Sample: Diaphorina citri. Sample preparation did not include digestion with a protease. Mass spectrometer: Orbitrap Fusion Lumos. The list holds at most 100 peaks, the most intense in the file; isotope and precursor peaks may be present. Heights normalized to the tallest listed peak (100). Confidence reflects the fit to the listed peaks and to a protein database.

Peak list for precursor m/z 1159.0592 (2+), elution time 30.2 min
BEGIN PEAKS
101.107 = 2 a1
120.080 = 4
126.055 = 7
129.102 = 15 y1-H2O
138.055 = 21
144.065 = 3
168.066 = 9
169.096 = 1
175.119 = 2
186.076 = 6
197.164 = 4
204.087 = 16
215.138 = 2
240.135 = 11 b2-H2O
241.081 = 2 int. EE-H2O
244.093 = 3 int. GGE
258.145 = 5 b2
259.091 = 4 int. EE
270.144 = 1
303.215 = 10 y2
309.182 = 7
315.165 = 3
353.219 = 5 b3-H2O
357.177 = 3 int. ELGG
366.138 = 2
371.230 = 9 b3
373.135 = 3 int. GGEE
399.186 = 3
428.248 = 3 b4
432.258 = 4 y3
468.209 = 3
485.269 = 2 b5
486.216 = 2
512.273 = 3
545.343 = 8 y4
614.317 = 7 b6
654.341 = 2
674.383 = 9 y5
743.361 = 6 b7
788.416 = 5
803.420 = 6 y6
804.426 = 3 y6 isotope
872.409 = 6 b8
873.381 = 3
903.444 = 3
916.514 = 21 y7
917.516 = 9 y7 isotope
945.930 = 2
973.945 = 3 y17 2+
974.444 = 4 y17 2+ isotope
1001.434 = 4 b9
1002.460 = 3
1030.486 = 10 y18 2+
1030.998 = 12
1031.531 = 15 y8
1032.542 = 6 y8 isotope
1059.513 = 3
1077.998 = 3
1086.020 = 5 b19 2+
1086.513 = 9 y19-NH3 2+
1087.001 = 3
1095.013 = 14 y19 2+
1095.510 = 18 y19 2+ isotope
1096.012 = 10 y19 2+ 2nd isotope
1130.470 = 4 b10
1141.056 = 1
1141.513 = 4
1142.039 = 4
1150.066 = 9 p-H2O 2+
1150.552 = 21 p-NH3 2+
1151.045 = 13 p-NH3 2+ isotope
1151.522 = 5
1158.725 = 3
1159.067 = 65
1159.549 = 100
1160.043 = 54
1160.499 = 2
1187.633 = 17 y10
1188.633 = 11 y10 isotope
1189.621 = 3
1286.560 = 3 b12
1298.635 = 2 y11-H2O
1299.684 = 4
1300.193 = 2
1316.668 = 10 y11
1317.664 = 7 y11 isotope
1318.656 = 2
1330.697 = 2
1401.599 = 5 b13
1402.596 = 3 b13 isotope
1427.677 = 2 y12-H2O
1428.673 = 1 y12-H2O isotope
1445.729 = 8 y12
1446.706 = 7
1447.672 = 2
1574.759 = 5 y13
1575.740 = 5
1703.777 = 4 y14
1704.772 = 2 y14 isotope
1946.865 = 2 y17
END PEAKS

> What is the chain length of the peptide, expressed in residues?
Residues: 20.

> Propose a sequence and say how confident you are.
KELGGEEEEEGVDLEELERK
Assignment confidence: 99%
Alternatives: n/a

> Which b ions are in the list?
b2, b3, b4, b5, b6, b7, b8, b9, b10, b12, b13 and b19.

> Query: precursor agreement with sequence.
A theoretical m/z of 1159.0557 puts the error at +3.0 ppm.

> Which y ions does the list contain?
y2, y3, y4, y5, y6, y7, y8, y10, y11, y12, y13, y14, y17, y18 and y19.